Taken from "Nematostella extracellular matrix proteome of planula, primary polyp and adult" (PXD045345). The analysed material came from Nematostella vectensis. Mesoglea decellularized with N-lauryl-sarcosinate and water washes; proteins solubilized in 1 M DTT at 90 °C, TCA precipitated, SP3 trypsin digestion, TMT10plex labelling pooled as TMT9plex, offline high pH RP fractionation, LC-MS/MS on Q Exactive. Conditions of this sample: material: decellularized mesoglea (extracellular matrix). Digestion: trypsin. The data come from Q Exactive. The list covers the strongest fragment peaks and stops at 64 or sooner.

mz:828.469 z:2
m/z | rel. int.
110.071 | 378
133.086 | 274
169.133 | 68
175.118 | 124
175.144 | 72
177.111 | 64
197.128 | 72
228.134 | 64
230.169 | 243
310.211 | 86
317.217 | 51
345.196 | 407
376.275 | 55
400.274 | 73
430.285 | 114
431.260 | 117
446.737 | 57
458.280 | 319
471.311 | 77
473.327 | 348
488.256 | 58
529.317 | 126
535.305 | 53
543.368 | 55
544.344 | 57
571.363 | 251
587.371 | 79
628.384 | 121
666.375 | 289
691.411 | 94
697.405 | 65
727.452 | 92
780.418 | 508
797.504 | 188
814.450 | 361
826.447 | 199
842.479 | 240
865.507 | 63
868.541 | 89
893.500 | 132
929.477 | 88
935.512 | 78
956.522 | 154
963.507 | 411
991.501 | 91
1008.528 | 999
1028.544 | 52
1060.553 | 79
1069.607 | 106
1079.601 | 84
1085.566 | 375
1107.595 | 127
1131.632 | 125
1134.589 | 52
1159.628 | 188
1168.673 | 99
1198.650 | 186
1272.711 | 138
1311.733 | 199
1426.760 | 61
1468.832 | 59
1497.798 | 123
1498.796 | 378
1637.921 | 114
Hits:
* [TMT6plex]-DLIGVDNLVQQGR - secure, 99%
Molecular formula: C68[13C]4H123N20[15N]O23
Fragment assignments:
y1+ 175.118
intact tag 230.169
b1+ 345.196
a2+ 430.285
b2+ 458.280
y4+ 488.256
a3+ 543.368
b3+ 571.363
b4+ 628.384
b5+ 727.452
y7+ 814.450
b6+ 842.479
y8+ 929.477
b7+ 956.522
y9+ 1028.544
b8+ 1069.607
y10+ 1085.566
b9+ 1168.673
y11+ 1198.650
y12+ 1311.733